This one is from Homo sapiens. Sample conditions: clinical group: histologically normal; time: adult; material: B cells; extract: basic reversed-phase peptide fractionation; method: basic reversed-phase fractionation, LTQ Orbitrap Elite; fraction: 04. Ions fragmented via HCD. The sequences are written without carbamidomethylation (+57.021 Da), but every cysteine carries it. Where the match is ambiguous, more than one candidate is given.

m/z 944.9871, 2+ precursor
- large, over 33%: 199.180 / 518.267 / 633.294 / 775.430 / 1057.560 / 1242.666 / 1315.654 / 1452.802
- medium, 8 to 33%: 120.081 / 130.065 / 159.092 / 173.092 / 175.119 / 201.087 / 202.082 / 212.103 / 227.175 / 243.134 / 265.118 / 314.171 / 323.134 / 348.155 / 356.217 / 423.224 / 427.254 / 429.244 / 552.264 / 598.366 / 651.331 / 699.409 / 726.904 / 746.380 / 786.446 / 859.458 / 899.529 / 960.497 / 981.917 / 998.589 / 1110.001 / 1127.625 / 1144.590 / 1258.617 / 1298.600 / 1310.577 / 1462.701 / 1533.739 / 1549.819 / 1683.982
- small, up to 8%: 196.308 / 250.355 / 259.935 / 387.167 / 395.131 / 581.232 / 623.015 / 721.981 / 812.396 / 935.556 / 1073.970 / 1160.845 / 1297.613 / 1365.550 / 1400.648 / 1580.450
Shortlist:
#1 LLEAFGNSPTIIN[Deamidated]GNATR (0.99)
PTMs: deamidation on N13
Molecular formula: C82H133N23O28
Error: -5.0 ppm
Explained intensity: 49%
Bond coverage: 13 of 17
Protein: Unconventional myosin-XVIIIa (MYO18A, Q92614)
Location: 538-555
Organism: Homo sapiens
Neutral mass: 1887.960 Da
Order not fixed by the main ion series: G14-T17
Interpreted peaks: 120.08 F immonium | 173.09 int(AT) | 175.12 y1 | 199.18 a2 | 201.09 int(EA) | 202.08 int(NS) | 227.18 b2 | 243.13 int(LE) | 314.17 int(LEA) | 348.16 int(EAF) | 356.22 b3 | 427.25 b4 | 518.27 y5 | 633.29 y6 | 746.38 y7 | 859.46 y8 | 960.50 y9 | 1057.56 y10 | 1144.59 y11 | 1258.62 y12 | 1315.65 y13 | 1533.74 y15